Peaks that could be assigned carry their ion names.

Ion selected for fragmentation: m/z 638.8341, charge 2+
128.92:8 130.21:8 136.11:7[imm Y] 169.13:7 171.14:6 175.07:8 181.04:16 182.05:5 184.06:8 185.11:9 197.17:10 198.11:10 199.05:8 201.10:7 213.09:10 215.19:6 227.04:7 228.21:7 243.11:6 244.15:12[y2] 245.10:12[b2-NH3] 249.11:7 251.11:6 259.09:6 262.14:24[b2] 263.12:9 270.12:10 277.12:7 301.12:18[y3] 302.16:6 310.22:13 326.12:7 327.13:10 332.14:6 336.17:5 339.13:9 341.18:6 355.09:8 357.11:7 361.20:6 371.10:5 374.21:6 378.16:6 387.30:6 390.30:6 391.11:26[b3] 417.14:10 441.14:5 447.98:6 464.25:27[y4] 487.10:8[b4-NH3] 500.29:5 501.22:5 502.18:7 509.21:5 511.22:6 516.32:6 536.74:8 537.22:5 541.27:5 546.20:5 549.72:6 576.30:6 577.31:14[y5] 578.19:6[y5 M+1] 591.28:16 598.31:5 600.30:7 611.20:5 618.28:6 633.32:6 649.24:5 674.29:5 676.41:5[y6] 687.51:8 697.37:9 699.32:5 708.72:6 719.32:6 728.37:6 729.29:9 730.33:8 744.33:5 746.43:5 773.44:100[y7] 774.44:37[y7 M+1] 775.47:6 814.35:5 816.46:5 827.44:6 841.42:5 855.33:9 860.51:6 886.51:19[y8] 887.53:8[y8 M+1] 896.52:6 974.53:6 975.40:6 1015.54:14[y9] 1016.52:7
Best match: NM[Oxidation]EIPVIYGPK
ID confidence: near certain
Calculated monoisotopic mass: 1275.6533 Da
Precursor error: +0.3 ppm
Protein: Ribonuclease J (rnj, Q118P1)
Residues: 90-100
Organism: Trichodesmium erythraeum
Precursor neutral mass: 1275.654 Da
Stretches of unproven order: N1-M2, P10-K11

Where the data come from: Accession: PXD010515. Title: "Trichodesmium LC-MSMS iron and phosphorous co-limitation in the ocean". The sample is from Trichodesmium erythraeum IMS101. Conditions of this sample: strain: IMS101. Digestion protease: trypsin. Spectra were acquired on Orbitrap Fusion. The fragment scans are low resolution (about ±0.5 m/z).